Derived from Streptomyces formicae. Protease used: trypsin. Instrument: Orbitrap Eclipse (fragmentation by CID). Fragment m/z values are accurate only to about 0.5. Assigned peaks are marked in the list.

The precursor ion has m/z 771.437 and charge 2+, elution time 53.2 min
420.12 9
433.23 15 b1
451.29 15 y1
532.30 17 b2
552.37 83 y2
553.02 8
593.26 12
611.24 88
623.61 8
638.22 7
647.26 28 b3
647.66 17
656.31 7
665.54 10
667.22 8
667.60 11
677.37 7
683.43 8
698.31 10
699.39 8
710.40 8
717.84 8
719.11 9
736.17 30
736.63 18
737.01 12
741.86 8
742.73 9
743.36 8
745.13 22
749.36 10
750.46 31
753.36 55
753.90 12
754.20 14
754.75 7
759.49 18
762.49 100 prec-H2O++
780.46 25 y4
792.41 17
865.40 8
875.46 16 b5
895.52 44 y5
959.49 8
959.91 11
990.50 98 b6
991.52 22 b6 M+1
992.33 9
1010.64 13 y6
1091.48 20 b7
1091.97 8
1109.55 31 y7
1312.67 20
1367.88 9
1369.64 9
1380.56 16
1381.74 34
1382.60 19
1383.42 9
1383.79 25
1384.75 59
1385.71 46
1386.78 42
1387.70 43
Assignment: [TMTpro]-QVDDLDTK[TMTpro] (confidence 0.99)
Mods: a TMTpro tag on the N-terminus and a TMTpro tag on K8
Matched intensity: 37%
Cleavages seen: 7 of 7